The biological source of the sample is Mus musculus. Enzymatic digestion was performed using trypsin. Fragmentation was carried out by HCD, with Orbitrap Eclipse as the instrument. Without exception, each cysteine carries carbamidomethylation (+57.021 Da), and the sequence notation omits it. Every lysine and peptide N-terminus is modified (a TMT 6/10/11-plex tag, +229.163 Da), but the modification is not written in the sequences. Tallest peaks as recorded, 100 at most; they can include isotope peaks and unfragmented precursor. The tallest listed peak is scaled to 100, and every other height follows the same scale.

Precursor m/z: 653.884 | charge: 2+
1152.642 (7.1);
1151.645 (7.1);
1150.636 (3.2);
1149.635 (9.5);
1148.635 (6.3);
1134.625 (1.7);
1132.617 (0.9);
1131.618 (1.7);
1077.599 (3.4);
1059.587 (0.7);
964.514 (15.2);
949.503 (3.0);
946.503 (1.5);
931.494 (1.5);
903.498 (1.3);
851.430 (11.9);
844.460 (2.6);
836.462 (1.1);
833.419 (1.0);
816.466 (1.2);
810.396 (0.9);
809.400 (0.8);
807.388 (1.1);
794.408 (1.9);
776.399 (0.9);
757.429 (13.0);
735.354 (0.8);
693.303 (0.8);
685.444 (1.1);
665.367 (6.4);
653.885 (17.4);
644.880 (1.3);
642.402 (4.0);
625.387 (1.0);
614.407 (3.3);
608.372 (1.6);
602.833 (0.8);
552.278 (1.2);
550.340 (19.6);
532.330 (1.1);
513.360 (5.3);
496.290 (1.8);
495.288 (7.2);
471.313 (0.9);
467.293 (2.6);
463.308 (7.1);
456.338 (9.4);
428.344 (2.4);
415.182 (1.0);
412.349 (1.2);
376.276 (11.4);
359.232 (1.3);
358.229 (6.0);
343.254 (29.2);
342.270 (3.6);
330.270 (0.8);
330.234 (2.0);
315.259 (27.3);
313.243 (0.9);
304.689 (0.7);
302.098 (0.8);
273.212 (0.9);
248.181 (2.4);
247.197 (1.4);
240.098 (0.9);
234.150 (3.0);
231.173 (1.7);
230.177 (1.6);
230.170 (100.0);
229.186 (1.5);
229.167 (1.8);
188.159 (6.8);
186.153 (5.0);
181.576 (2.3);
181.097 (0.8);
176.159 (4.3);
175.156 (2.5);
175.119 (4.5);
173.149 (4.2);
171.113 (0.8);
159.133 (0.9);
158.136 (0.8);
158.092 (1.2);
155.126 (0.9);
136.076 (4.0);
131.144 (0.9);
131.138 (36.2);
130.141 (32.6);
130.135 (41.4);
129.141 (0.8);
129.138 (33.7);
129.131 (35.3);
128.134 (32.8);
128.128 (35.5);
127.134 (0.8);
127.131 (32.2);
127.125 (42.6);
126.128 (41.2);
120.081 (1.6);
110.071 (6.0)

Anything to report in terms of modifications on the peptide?
No, none.

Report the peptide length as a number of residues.
Its length is 8 residues.

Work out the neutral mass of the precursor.
A neutral mass of 1305.753 Da follows from (m/z − 1.00728) × 2.

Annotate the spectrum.
y1 +K: 376.276
y2 +S: 463.308
y3 +S: 550.340
y4 +D: 665.367
y5 +E: 794.408
y6 +G: 851.430
y7 +L: 964.514
b1 +I: 343.254
b2 +L: 456.338
b3 +G: 513.360
b4 +E: 642.402
b5 +D: 757.429
b6 +S: 844.460
b7 +S: 931.494
y3-H2O: 532.330
y5-H2O: 776.399
y6-H2O: 833.419
y7-H2O: 946.503
a1: 315.259
a2: 428.344
a4: 614.407
a6: 816.466
a7: 903.498
parent-H2O^2: 644.880
parent^2: 653.885
internal LG: 171.113
internal GED: 302.098
internal LGED: 415.182
tag ion: 230.170
tag reporter: 126.128
tag reporter: 127.125
tag reporter: 127.131
tag reporter: 127.134
tag reporter: 128.128
tag reporter: 128.134
tag reporter: 129.131
tag reporter: 129.138
tag reporter: 129.141
tag reporter: 130.135
tag reporter: 130.141
tag reporter: 131.138
tag reporter: 131.144
tag ion 13C: 231.173

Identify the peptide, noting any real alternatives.
ILGEDSSK (prob. 99%)

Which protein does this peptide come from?
Serpin B6 (Serpinb6, Q60854), residues 18 to 25 (not unique: other genes encoding it, 1).